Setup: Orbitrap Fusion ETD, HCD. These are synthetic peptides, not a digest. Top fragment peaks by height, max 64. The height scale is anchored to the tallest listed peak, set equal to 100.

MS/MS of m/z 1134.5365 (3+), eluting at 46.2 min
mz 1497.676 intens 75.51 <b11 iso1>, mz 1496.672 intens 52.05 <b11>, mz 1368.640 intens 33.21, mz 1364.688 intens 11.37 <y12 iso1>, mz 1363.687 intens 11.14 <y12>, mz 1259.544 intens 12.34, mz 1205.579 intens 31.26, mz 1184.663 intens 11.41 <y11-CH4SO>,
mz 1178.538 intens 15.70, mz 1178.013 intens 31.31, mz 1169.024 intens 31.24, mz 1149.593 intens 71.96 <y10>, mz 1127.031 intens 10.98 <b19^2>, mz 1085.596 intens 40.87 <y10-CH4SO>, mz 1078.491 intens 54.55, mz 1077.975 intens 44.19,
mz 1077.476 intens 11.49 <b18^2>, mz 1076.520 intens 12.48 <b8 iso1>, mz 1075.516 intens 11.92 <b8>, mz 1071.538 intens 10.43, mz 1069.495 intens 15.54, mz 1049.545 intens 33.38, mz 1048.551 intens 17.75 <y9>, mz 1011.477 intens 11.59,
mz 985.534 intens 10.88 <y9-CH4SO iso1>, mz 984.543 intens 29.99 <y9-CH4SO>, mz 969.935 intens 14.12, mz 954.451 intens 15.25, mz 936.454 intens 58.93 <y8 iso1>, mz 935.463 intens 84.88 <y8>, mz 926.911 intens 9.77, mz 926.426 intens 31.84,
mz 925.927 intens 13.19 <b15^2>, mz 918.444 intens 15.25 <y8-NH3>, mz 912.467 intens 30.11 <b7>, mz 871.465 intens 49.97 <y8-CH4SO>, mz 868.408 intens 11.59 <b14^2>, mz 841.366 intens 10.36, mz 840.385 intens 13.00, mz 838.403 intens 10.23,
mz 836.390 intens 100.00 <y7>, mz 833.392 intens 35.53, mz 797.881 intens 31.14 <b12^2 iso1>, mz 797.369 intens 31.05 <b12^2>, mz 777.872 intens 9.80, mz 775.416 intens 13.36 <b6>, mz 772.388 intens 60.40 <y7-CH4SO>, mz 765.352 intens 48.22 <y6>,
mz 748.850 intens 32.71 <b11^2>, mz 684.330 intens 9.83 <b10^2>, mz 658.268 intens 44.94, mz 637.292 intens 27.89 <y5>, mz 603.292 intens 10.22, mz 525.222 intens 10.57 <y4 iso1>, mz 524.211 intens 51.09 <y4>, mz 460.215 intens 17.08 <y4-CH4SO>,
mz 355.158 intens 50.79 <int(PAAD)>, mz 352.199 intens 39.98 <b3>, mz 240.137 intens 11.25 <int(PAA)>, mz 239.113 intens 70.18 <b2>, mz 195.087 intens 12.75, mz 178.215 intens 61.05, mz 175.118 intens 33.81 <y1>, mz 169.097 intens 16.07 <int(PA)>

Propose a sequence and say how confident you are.
THLYFLHYEYEPAADSTDVTLVAQLSM[Oxidation]DR, high